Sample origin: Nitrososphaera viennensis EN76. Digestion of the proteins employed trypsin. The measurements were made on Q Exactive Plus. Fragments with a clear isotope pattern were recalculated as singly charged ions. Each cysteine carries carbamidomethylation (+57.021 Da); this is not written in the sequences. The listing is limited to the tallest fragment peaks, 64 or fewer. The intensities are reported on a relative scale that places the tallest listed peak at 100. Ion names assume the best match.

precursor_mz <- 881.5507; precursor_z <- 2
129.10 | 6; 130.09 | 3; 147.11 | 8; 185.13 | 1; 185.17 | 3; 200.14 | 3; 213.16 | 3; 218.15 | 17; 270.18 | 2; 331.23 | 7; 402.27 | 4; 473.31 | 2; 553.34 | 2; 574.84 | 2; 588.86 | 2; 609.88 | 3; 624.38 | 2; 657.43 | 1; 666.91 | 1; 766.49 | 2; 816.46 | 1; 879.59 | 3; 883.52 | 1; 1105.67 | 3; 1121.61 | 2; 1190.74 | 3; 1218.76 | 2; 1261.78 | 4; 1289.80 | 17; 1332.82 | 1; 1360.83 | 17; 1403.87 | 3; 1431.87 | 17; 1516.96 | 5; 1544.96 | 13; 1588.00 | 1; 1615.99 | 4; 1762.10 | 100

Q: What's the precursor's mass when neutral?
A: 1761.087 Da [(m/z − 1.00728) × 2].

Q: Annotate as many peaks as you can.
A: 147.11 is y1 +K; 218.15 is y2 +A; 331.23 is y3 +I; 402.27 is y4 +A; 473.31 is y5 +A; 657.43 is y7 +LA; 883.52 is y9 +PE; 213.16 is b2 +VL; 270.18 is b3 +G; 766.49 is b7; 879.59 is b8 +L; 1105.67 is b10 +PE; 553.34 is b10^2; 1218.76 is b11 +L; 609.88 is b11^2; 1289.80 is b12 +A; 1360.83 is b13 +A; 1431.87 is b14 +A; 1544.96 is b15 +I; 1615.99 is b16 +A; 129.10 is y1-H2O; 130.09 is y1-NH3; 200.14 is y2-H2O; 185.17 is a2; 1403.87 is a14; 1516.96 is a15; 1588.00 is a16; 1762.10 is prec; 185.13 is int LA

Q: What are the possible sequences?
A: VLGLNLRLPELAAAIAK
Match confidence: 99%